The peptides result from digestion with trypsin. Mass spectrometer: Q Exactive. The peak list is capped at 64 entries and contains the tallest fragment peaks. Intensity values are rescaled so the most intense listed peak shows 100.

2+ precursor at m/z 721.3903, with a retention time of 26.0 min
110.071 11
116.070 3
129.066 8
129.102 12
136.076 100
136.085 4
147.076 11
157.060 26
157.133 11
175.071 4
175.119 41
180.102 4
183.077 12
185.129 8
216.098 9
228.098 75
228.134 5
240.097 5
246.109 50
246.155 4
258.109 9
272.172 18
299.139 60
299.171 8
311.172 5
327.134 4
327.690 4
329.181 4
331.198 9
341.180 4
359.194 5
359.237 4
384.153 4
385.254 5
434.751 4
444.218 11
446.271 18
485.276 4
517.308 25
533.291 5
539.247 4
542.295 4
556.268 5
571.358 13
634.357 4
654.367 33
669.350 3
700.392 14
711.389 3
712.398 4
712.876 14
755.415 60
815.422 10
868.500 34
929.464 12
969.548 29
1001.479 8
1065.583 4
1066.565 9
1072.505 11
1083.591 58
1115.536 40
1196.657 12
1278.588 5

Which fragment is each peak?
[(175.119, "y1 +R"), (246.155, "y2 +A"), (359.237, "y3 +L"), (446.271, "y4 +S"), (517.308, "y5 +A"), (654.367, "y6 +H"), (755.415, "y7 +T"), (868.500, "y8 +L"), (434.751, "y8++"), (969.548, "y9 +T"), (485.276, "y9++"), (1083.591, "y10 +N"), (542.295, "y10++"), (1196.657, "y11 +L"), (634.357, "y12++ +A"), (175.071, "b2 +SS"), (246.109, "b3 +A"), (359.194, "b4 +L"), (1065.583, "y10-H2O"), (1066.565, "y10-NH3"), (533.291, "y10-H2O++"), (157.060, "b2-H2O"), (228.098, "b3-H2O"), (341.180, "b4-H2O"), (556.268, "b6-H2O"), (669.350, "b7-H2O"), (147.076, "a2"), (331.198, "a4"), (712.876, "precursor-NH3++"), (157.133, "internal AL-CO"), (185.129, "internal AL"), (216.098, "internal NT"), (228.134, "internal LN"), (299.171, "internal ALN"), (311.172, "internal LNT-H2O"), (329.181, "internal LNT"), (110.071, "imm. H")]

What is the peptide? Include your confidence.
SSALNTLTHASLAR, confident
Likely co-fragmented peptide: YYGENDESVLPR/2 at m/z 721.33, with y2 272.172, b2 327.134, b3 384.153, y3 385.254, y5 571.358, y7 815.422, y8 929.464, y10 1115.536, y11 1278.588